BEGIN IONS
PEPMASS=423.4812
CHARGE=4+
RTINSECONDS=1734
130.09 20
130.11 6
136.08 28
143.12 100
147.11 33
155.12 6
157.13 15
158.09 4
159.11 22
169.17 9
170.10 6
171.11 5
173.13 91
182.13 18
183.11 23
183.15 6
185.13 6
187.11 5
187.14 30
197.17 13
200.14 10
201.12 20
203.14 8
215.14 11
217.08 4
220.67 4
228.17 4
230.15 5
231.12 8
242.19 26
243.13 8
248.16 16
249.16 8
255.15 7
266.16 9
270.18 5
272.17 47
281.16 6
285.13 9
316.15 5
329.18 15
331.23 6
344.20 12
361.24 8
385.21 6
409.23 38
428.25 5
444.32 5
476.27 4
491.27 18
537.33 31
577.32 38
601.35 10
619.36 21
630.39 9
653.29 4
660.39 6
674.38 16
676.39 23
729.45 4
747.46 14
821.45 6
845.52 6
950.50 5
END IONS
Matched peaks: [(158.09, "y1-NH3"), (173.13, "a2"), (183.11, "b2-H2O"), (201.12, "b2"), (255.15, "y2-NH3"), (272.17, "y2"), (329.18, "b3"), (409.23, "y3"), (428.25, "b4"), (537.33, "y4"), (674.38, "y5"), (821.45, "y6"), (950.50, "y7")]
Leading candidate: SLQVALEEFHKHPR - very high, 99%
PTMs: none | Monoisotopic mass: 1689.8951 Da | Precursor mass error: +0.4 ppm | Cleavages seen: 9 of 13 | Protein's organism: Equus caballus | Order not shown by the fragments: S1-L2, A5-E7, P13-R14

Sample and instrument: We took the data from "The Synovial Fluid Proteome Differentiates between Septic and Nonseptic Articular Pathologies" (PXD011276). The sample material stems from Equus caballus. Sample details: material: synovial fluid; health: osteochondrosis; extract: ProteoMiner low-abundance protein enrichment, on-bead tryptic digest. The peptides result from digestion with trypsin. Which instrument? Q Exactive.